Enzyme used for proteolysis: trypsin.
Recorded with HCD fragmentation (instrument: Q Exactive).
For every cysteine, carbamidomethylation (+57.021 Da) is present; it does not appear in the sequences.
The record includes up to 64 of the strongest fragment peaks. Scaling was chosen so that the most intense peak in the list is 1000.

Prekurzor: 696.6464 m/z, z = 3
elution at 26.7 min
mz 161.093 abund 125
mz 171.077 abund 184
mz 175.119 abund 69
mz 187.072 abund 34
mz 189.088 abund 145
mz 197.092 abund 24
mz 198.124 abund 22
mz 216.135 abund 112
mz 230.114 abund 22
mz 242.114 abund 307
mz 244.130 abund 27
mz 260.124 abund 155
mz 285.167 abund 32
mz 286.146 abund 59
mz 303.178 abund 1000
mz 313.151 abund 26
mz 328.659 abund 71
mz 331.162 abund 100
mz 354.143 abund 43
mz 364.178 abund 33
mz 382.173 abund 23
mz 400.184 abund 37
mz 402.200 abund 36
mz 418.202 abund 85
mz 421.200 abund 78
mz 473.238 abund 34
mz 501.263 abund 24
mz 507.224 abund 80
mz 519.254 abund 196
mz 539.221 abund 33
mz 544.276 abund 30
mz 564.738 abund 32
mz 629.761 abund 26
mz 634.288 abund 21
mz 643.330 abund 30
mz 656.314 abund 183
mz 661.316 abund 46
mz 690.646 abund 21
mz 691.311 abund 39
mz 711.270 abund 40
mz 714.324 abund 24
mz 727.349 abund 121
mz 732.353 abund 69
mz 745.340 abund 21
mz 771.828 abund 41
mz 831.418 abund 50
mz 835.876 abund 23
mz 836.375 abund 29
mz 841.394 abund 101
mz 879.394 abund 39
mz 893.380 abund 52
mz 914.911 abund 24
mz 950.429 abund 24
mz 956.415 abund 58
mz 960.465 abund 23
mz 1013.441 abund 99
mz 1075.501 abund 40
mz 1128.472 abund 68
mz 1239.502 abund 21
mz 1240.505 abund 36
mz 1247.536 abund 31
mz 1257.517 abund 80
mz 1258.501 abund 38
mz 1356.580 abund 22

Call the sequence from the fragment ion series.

For precursor m/z 696.6464 and charge 3+: neutral mass 2086.917 Da.

y ladder from the C-terminus, baseline water + proton = 19.018:
y1 175.119: +156.101 = R
y2 303.178: +128.059 = Q
y3 418.202: +115.024 = D
y4 519.254: +101.052 = T
y5 656.314: +137.060 = H
y6 727.349: +71.035 = A
y7 841.394: +114.045 = N
y8 956.415: +115.021 = a mass that would fit D
y9 1013.441: +57.026 = G
y10 1128.472: +115.031 = D
y11 1257.517: +129.045 = E
y12 1356.580: +99.063 = V
Subtracting the last y ion from MH+: 731.34 = residues left unassigned

b ladder, starting at 1.007 for a proton, read from the N-terminus:
b2 189.088: +188.081 = possibly G + M, or S + T (order not shown)
b3 260.124: +71.036 = A
b4 331.162: +71.038 = A
b? 661.316: +330.154 = residues left unassigned
b? 732.353: +71.037 = A
b? 831.418: +99.065 = V
b? 960.465: +129.047 = E
b? 1075.501: +115.036 = D
b? 1247.536: +172.035 = possibly D + G (order not shown)

That gives {188.081}AA{330.154}AVEDG{115.021}NAHTDQR; these steps do not settle the rest.

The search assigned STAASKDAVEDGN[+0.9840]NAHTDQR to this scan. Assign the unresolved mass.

- ST: calculated 188.080, observed 188.081
- SKD: calculated 330.154, observed 330.154
- N[+0.9840]: calculated 115.027, observed 115.021
Peptide mass: 2086.915 Da (calculated).

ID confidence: very strong, 99%
Ion assignments: 161.093 = a2; 171.077 = b2-H2O; 175.119 = y1; 187.072 = DA internal; 189.088 = b2; 198.124 = SK-H2O internal; 216.135 = SK internal; 230.114 = AAS internal; 242.114 = b3-H2O; 244.130 = KD internal; 260.124 = b3; 285.167 = y2-H2O; 303.178 = y2; 313.151 = b4-H2O; 328.659 = y5 2+; 331.162 = b4; 354.143 = HTD internal; 364.178 = y6 2+; 400.184 = b5-H2O; 402.200 = ASKD internal; 418.202 = y3; 421.200 = y7 2+; 507.224 = y9 2+; 519.254 = y4; 564.738 = y10 2+; 656.314 = y5; 661.316 = b7; 690.646 = precursor-H2O 3+; 727.349 = y6; 732.353 = b8; 771.828 = y14 2+; 831.418 = b9; 835.876 = b17 2+; 836.375 = b17 2+ isotope; 841.394 = y7; 879.394 = y16 2+; 893.380 = b18 2+; 914.911 = y17 2+; 950.429 = y18 2+; 956.415 = y8; 960.465 = b10; 1013.441 = y9; 1075.501 = b11; 1128.472 = y10; 1239.502 = y11-H2O; 1247.536 = b13; 1257.517 = y11; 1356.580 = y12